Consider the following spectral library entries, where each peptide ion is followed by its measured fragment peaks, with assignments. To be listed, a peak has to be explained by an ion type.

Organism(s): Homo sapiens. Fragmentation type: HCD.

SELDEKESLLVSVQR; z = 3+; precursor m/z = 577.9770
159.113; 44 <VS-CO internal>
175.119; 107 <y1>
185.165; 79 <LV-CO internal>
187.108; 45 <VS internal>
189.087; 287 <a2>
201.123; 32 <SL internal>
213.160; 32 <LV internal>
217.082; 340 <b2>
229.118; 36 <LD internal>
240.134; 54 <EK-H2O internal>
258.143; 35 <EK internal>
286.151; 75 <y2-NH3>
303.177; 100 <y2>
330.166; 59 <b3>
402.246; 166 <y3>
445.193; 32 <b4>
458.264; 48 <KESL internal>
489.278; 999 <y4>
574.234; 38 <b5>
579.848; 51 <y10++>
588.346; 847 <y5>
644.370; 47 <y11++>
701.430; 326 <y6>
701.883; 55 <y12++>
702.332; 54 <b6>
758.423; 115 <y13++>
814.521; 39 <y7>
831.370; 41 <b7>
900.389; 70 <b8-H2O>
901.546; 117 <y8>
918.405; 135 <b8>
1013.474; 93 <b9-H2O>
1030.589; 76 <y9>
1144.575; 87 <b10>
Confidence: 99%

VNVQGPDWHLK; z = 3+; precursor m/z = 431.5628
101.071; 248 <Imm-Q>
110.071; 328 <Imm-H>
127.086; 301 <GP-CO internal>
129.102; 921 <y1-H2O>
130.086; 316 <y1-NH3>
147.113; 565 <y1>
155.081; 82 <GP internal>
159.092; 155 <Imm-W>
186.123; 888 <a2>
197.092; 362 <b2-NH3>
213.086; 129 <PD internal>
214.118; 999 <b2>
223.156; 69 <HL-CO internal>
228.134; 210 <VQ internal>
251.150; 201 <HL internal>
260.197; 261 <y2>
270.107; 69 <GPD internal>
313.187; 147 <b3>
324.144; 153 <WH internal>
397.255; 312 <y3>
398.210; 237 <y6++>
426.720; 144 <y7++>
437.228; 74 <WHL internal>
439.171; 83 <DWH internal>
481.743; 198 <y8-H2O++>
482.238; 319 <y8-NH3++>
583.334; 379 <y4>
698.361; 212 <y5>
795.415; 190 <y6>
852.435; 582 <y7>
963.468; 299 <y8-NH3>
Confidence: 99%